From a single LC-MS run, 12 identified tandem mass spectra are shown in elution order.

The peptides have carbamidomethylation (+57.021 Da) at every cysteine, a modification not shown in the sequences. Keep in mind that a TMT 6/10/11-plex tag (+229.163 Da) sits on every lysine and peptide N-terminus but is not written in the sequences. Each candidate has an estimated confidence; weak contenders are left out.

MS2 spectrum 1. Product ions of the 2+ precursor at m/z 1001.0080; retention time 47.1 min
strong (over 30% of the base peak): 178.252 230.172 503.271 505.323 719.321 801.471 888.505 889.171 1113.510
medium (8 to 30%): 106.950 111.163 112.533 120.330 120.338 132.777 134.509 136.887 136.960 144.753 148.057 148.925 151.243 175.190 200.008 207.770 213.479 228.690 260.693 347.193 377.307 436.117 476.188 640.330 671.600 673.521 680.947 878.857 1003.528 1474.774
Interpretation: SADHTQEDSPAQEK
Estimated confidence: strong
Peak labels: 230.17 intact tag | 503.27 b3 | 505.32 y2 | 640.33 b4 | 801.47 y5 | 888.51 y6 | 1003.53 y7 | 1113.51 b8

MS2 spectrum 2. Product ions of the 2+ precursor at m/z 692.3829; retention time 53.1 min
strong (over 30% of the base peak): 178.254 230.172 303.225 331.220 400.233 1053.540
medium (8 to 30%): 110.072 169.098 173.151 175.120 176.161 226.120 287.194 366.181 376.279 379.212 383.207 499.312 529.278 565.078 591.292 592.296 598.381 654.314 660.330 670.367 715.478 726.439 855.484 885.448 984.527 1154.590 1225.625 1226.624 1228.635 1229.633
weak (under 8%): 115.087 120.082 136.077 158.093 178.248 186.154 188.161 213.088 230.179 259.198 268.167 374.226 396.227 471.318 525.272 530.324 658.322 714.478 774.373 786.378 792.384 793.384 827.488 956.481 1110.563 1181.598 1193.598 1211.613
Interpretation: TPAVQEEPQR
Estimated confidence: very strong
Peak labels: 158.09 y1-NH3 | 169.10 PA internal | 175.12 y1 | 226.12 PQ internal | 230.17 intact tag | 268.17 PAV internal | 303.23 a1 | 331.22 b1 | 383.21 y3-NH3 | 396.23 PAVQ internal | 400.23 y3 | 471.32 a3 | 499.31 b3 | 525.27 PAVQE internal | 529.28 y4 | 598.38 b4 | 654.31 PAVQEE internal | 658.32 y5 | 726.44 b5 | 786.38 y6 | 827.49 a6 | 855.48 b6 | 885.45 y7 | 956.48 y8 | 984.53 b7 | 1053.54 y9

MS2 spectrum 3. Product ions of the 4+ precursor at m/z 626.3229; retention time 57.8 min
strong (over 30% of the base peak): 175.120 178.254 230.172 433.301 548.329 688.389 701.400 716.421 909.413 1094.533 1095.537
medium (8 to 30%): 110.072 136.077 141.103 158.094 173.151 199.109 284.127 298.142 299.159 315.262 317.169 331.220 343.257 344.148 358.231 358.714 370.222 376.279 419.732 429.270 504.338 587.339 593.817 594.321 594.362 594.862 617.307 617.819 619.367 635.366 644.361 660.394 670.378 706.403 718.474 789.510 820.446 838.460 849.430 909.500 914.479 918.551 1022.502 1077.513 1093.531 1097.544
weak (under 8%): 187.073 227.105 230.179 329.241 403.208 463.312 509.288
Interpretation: QATGTPEAGGNQGTGETPADGK
Estimated confidence: strong
Peak labels: 230.17 intact tag | 284.13 PAD internal | 298.14 PEA internal | 358.23 b1 | 358.71 y5++ | 376.28 y1 | 429.27 b2 | 433.30 y2 | 548.33 y3 | 587.34 b4 | 619.37 y4 | 660.39 a5 | 670.38 b5-H2O | 688.39 b5 | 716.42 y5 | 914.48 b7

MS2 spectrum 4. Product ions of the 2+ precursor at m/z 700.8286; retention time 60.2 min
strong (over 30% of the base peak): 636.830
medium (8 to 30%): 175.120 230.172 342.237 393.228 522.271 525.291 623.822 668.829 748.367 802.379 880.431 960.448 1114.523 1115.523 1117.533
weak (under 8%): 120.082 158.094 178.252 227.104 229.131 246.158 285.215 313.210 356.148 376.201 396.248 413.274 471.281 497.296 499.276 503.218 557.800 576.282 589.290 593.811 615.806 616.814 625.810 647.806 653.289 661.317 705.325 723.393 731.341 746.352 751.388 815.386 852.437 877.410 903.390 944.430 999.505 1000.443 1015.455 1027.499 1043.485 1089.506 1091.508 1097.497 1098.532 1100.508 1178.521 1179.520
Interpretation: M[+15.9949]M[+15.9949]EPEEFAR
Estimated confidence: very strong
Peak labels: 120.08 immonium F | 158.09 y1-NH3 | 175.12 y1 | 229.13 y2-NH3 | 230.17 intact tag | 246.16 y2 | 376.20 y3-NH3 | 393.23 y3 | 522.27 y4 | 589.29 b3-CH4SO | 653.29 b3 | 668.83 parent-CH4SO++ | 731.34 y6-NH3 | 748.37 y6 | 815.39 b5-CH4SO | 877.41 y7 | 944.43 b6-CH4SO | 960.45 y8-CH4SO

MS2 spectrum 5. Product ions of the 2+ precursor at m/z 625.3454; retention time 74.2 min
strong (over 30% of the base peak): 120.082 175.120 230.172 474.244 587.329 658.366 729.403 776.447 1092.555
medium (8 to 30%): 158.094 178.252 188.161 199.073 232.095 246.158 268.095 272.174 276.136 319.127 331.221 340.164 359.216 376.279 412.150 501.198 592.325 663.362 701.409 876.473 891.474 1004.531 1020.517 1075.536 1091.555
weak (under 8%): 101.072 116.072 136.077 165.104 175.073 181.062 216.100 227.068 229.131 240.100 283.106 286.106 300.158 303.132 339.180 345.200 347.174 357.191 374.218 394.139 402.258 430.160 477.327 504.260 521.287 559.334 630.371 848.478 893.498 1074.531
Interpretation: EDIAAFQAR
Estimated confidence: very strong
Peak labels: 101.07 immonium Q | 120.08 immonium F | 158.09 y1-NH3 | 175.12 y1 | 229.13 y2-NH3 | 230.17 intact tag | 246.16 y2 | 276.14 FQ internal | 300.16 DIA internal | 331.22 a1 | 347.17 AFQ internal | 357.19 y3-NH3 | 359.22 b1 | 374.22 y3 | 474.24 b2 | 504.26 y4-NH3 | 521.29 y4 | 559.33 a3 | 587.33 b3 | 592.33 y5 | 630.37 a4 | 658.37 b4 | 663.36 y6 | 701.41 a5 | 729.40 b5 | 776.45 y7 | 848.48 a6 | 876.47 b6 | 891.47 y8 | 1004.53 b7

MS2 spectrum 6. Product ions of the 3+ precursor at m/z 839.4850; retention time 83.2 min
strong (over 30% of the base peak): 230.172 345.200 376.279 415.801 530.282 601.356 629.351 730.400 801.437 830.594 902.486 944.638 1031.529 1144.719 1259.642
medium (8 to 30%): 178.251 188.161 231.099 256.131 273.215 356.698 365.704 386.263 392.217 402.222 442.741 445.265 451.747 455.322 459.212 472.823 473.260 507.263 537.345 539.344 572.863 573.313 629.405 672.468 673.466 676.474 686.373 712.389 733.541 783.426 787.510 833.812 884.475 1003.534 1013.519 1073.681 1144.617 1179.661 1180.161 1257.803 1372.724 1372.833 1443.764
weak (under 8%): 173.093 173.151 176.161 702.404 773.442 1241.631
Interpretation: DGAGVTATELDIAENPKK
Estimated confidence: very strong
Peak labels: 173.09 TA internal | 230.17 intact tag | 231.10 TE internal | 345.20 b1 | 376.28 y1 | 402.22 b2 | 415.80 y3++ | 445.27 a3 | 455.32 PK internal | 459.21 TELD internal | 472.82 y4++ | 473.26 b3 | 530.28 b4 | 537.35 y5++ | 572.86 y6++ | 601.36 a5 | 629.35 b5 | 629.41 y7++ | 702.40 a6 | 712.39 b6-H2O | 730.40 b6 | 733.54 y2 | 773.44 a7 | 783.43 b7-H2O | 801.44 b7 | 830.59 y3 | 833.81 parent-NH3+++ | 884.48 b8-H2O | 902.49 b8 | 944.64 y4 | 1003.53 a9 | 1013.52 b9-H2O | 1031.53 b9 | 1073.68 y5 | 1144.62 b10 | 1144.72 y6 | 1241.63 b11-H2O | 1257.80 y7 | 1259.64 b11 | 1372.72 b12 | 1372.83 y8 | 1443.76 b13

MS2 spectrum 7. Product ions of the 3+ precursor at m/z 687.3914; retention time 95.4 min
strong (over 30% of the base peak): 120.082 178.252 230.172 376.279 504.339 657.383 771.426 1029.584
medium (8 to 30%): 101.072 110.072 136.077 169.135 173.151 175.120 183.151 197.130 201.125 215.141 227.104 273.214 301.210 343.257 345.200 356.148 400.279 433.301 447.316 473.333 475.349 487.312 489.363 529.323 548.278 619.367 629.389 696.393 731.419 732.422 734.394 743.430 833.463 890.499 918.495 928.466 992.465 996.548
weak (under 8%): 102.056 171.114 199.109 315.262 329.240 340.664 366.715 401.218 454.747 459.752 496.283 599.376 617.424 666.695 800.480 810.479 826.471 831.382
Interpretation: AVEQNFIPVVDDQK
Estimated confidence: very strong
Peak labels: 101.07 immonium Q | 102.06 immonium E | 120.08 immonium F | 230.17 intact tag | 273.21 a1 | 301.21 b1 | 376.28 y1 | 400.28 b2 | 487.31 y2-NH3 | 504.34 y2 | 529.32 b3 | 619.37 y3 | 629.39 a4 | 657.38 b4 | 734.39 y4 | 743.43 a5 | 771.43 b5 | 833.46 y5 | 890.50 a6 | 918.50 b6 | 1029.58 y7

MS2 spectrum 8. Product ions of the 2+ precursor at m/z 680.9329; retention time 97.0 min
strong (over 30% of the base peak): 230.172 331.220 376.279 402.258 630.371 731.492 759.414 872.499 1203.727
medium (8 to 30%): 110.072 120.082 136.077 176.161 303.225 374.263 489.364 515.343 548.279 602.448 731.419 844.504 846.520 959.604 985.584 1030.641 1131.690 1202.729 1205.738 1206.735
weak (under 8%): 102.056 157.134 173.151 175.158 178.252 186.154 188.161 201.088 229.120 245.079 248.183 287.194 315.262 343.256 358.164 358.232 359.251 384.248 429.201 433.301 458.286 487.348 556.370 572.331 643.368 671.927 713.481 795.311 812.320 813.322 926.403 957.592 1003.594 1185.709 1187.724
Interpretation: TALDELIK
Estimated confidence: very strong
Peak labels: 102.06 immonium E | 229.12 LD internal | 230.17 intact tag | 245.08 DE internal | 303.23 a1 | 331.22 b1 | 358.16 LDE internal | 359.25 y1-NH3 | 374.26 a2 | 376.28 y1 | 384.25 b2-H2O | 402.26 b2 | 429.20 ALDE internal | 487.35 a3 | 489.36 y2 | 515.34 b3 | 602.45 y3 | 630.37 b4 | 671.93 parent-H2O++ | 713.48 y4-H2O | 731.42 a5 | 731.49 y4 | 759.41 b5 | 844.50 a6 | 846.52 y5 | 872.50 b6 | 957.59 a7 | 959.60 y6 | 985.58 b7 | 1030.64 y7

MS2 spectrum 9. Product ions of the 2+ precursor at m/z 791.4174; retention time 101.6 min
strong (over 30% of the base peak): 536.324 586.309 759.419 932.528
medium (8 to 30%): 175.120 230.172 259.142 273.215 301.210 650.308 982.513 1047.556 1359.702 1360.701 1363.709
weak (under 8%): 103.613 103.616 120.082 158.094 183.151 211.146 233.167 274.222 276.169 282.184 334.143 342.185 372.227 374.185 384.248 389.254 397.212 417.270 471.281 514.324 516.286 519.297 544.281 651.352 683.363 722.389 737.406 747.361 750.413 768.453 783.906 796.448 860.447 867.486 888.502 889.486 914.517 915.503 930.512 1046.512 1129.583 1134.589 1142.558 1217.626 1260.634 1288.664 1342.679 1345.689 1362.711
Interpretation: AM[+15.9949]SDPIADFLTR
Estimated confidence: very strong
Peak labels: 120.08 immonium F | 158.09 y1-NH3 | 175.12 y1 | 183.15 PI-CO internal | 211.15 PI internal | 230.17 intact tag | 259.14 y2-NH3 | 273.22 a1 | 276.17 y2 | 282.18 PIA internal | 301.21 b1 | 334.14 ADF internal | 372.23 y3-NH3 | 384.25 b2-CH4SO | 389.25 y3 | 397.21 DPIA internal | 471.28 b3-CH4SO | 519.30 y4-NH3 | 536.32 y4 | 544.28 PIADF internal | 586.31 b4-CH4SO | 650.31 b4 | 651.35 y5 | 683.36 b5-CH4SO | 722.39 y6 | 747.36 b5 | 759.42 parent-CH4SO++ | 796.45 b6-CH4SO | 860.45 b6 | 867.49 b7-CH4SO | 914.52 y8-H2O | 915.50 y8-NH3 | 932.53 y8 | 982.51 b8-CH4SO | 1046.51 b8 | 1047.56 y9 | 1129.58 b9-CH4SO | 1134.59 y10 | 1217.63 y11-CH4SO | 1288.66 b10-H2O

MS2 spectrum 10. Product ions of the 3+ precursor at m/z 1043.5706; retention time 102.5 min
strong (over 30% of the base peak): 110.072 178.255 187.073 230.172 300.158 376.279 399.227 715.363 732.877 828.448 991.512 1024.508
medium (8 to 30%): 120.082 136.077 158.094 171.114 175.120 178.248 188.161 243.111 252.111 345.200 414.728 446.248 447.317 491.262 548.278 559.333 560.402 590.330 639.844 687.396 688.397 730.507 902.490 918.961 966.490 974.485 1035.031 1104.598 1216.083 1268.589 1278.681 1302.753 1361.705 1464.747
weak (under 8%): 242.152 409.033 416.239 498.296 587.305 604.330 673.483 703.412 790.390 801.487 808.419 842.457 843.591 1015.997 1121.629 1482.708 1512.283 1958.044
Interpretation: DANGQIYIQEINHTSQDEIGLLAK
Estimated confidence: very strong
Peak labels: 110.07 immonium H | 136.08 immonium Y | 230.17 intact tag | 243.11 ANG internal | 300.16 EIG internal | 345.20 b1 | 376.28 y1 | 416.24 b2 | 447.32 y2 | 560.40 y3 | 587.31 b4 | 673.48 y4 | 715.36 b5 | 730.51 y5 | 828.45 b6 | 843.59 y6 | 974.49 b7-NH3 | 991.51 b7 | 1104.60 b8 | 1302.75 y10 | 1361.71 b10

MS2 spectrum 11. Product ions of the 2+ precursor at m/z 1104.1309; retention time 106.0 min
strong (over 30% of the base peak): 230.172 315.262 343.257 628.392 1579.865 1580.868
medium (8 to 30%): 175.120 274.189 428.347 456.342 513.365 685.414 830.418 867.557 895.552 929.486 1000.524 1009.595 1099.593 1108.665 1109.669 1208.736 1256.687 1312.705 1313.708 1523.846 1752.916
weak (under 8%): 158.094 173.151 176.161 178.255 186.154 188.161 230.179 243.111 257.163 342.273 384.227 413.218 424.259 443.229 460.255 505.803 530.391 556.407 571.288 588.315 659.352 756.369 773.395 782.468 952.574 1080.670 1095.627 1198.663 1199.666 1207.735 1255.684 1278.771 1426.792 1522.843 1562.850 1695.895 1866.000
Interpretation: LLGDGPLGGVVAVGNAQGEVR
Estimated confidence: very strong
Peak labels: 158.09 y1-NH3 | 175.12 y1 | 230.17 intact tag | 243.11 GNA internal | 257.16 y2-NH3 | 274.19 y2 | 315.26 a1 | 343.26 b1 | 424.26 PLGGV internal | 428.35 a2 | 443.23 y4-NH3 | 456.34 b2 | 460.26 y4 | 513.37 b3 | 571.29 y5-NH3 | 588.32 y5 | 628.39 b4 | 659.35 y6 | 685.41 b5 | 756.37 y7-NH3 | 773.40 y7 | 782.47 b6 | 830.42 y8 | 867.56 a7 | 895.55 b7 | 929.49 y9 | 952.57 b8 | 1000.52 y10 | 1009.60 b9 | 1080.67 a10 | 1099.59 y11 | 1108.67 b10 | 1109.67 b10 iso1 | 1198.66 y12 | 1199.67 y12 iso1 | 1207.74 b11 | 1208.74 b11 iso1 | 1255.68 y13 | 1278.77 b12 | 1312.71 y14 | 1313.71 y14 iso1 | 1522.84 y16 | 1562.85 y17-NH3 | 1579.87 y17

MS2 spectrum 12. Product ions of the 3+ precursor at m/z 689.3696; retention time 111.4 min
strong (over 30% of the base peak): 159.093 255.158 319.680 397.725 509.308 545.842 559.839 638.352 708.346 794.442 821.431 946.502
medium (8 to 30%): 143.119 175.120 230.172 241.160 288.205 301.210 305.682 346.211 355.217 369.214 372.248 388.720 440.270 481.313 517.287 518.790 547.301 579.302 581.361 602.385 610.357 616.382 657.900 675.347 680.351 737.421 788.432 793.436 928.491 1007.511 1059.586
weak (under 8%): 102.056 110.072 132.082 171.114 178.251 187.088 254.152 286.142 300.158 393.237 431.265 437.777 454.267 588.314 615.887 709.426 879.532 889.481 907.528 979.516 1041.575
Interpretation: YADELWLGTLSNGEIR
Estimated confidence: very strong
Peak labels: 102.06 immonium E | 159.09 immonium W | 175.12 y1 | 230.17 intact tag | 288.21 y2 | 300.16 GEI internal | 393.24 b1 | 579.30 b3 | 588.31 y5 | 675.35 y6 | 680.35 a4 | 708.35 b4 | 788.43 y7 | 793.44 a5 | 821.43 b5 | 889.48 y8 | 928.49 y9-H2O | 946.50 y9 | 979.52 a6 | 1007.51 b6 | 1041.58 y10-H2O | 1059.59 y10

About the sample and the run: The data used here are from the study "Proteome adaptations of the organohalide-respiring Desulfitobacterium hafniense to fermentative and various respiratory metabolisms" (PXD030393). The sample analysed here came from Desulfitobacterium hafniense DCB-2. Conditions of this sample: strain: DCB-2; material: cells; extract: OFF-Gel peptide fraction; fraction: 01. Protein digestion was performed with trypsin. Instrument: Orbitrap Fusion Lumos; fragmentation: HCD.